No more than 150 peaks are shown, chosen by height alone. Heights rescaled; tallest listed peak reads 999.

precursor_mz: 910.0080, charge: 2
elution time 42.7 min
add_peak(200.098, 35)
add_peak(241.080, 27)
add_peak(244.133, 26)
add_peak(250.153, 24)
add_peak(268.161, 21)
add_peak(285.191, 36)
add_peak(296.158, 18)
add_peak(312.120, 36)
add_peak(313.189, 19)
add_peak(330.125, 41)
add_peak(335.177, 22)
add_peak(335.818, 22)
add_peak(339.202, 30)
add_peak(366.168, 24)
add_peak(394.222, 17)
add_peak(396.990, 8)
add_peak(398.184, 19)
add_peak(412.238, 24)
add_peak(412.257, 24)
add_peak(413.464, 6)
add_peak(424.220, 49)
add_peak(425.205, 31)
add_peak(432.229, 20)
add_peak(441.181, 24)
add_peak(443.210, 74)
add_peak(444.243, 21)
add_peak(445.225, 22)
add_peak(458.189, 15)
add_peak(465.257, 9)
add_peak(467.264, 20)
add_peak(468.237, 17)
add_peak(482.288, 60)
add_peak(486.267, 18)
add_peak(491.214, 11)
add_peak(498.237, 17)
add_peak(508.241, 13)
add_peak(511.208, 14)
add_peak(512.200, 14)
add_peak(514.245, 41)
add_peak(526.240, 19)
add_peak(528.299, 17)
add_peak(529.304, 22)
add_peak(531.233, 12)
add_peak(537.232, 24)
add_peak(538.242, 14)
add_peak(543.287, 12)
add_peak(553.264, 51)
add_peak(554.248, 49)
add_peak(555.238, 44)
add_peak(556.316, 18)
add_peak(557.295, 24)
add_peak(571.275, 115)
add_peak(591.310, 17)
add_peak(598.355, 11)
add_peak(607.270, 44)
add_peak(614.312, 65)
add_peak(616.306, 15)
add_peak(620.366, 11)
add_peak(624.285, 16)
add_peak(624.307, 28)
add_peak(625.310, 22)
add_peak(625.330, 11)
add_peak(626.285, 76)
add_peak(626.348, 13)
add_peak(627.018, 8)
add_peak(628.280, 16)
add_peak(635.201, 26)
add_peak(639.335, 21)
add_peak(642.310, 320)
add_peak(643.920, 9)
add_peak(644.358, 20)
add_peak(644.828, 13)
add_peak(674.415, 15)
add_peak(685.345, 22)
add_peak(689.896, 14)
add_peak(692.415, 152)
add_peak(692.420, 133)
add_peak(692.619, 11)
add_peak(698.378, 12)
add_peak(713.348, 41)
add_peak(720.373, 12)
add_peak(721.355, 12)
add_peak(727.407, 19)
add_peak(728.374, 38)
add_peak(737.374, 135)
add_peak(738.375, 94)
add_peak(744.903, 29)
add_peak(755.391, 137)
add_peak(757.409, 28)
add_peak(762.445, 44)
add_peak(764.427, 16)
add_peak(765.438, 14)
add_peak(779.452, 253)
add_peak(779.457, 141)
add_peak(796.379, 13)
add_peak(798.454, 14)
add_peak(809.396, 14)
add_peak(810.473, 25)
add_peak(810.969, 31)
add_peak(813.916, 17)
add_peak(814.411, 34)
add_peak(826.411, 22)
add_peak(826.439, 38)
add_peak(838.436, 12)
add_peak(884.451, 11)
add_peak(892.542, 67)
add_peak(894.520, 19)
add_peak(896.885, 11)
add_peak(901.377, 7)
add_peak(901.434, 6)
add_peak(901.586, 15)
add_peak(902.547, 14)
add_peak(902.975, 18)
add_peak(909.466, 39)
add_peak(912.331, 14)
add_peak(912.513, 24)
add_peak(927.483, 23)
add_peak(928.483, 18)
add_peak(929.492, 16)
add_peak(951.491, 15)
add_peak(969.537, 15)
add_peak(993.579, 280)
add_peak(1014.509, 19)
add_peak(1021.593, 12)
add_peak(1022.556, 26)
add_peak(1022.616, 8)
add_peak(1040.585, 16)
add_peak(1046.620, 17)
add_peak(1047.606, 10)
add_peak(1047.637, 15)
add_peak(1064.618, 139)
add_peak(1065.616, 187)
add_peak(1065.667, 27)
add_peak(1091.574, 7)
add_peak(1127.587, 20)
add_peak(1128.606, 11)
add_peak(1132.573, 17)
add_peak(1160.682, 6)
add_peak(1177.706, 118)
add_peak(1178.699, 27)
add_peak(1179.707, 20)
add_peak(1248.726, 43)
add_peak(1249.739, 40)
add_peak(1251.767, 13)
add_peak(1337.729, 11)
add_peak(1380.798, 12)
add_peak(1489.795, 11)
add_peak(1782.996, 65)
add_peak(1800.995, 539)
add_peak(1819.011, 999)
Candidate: QALEEAIATLSPIAHVR - 99%
PTMs: none; Matched intensity: 54%; Source protein: histidine kinase (CCNA_01352, A0A0H3C728); Location: 387-403; Protein's organism: Caulobacter vibrioides; Observed mass: 1818.001 Da; Order not fixed by the main ion series: Q1-A2, P12-I13, A14-R17
Annotated peaks:
a3	285.191
b3-NH3	296.158
b3	313.189
y3-NH3	394.222
b4-H2O	424.220
b4-NH3	425.205
y4-NH3	465.257
y4	482.288
b5-H2O	553.264
b5-NH3	554.248
b5	571.275
a6	614.312
b6-H2O	624.307
b6-H2O iso1	625.310
b6	642.310
y6	692.420
b7-H2O	737.374
b7-H2O iso1	738.375
y14-H2O++	744.903
b7	755.391
b15-H2O++	764.427
y7	779.452
b8-NH3	809.396
y15++	810.473
y15++ iso1	810.969
b8	826.439
y8	892.542
b9	927.483
b9 iso1	928.483
b9 iso2	929.492
y9	993.579
b10-H2O	1022.556
y10-H2O	1046.620
y10-NH3	1047.606
y10	1064.618
b11	1127.587
y11-NH3	1160.682
y11	1177.706
y11 iso1	1178.699
y11 iso2	1179.707
y12	1248.726
y12 iso1	1249.739
b13	1337.729
y14-NH3	1489.795
prec	1819.011

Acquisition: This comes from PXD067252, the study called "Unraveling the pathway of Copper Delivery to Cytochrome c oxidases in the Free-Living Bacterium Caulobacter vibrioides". Source species: Caulobacter vibrioides NA1000. Conditions of this sample: strain: NA1000; material: whole cells. Proteolysis: trypsin. The mass spectrometer was timsTOF Pro.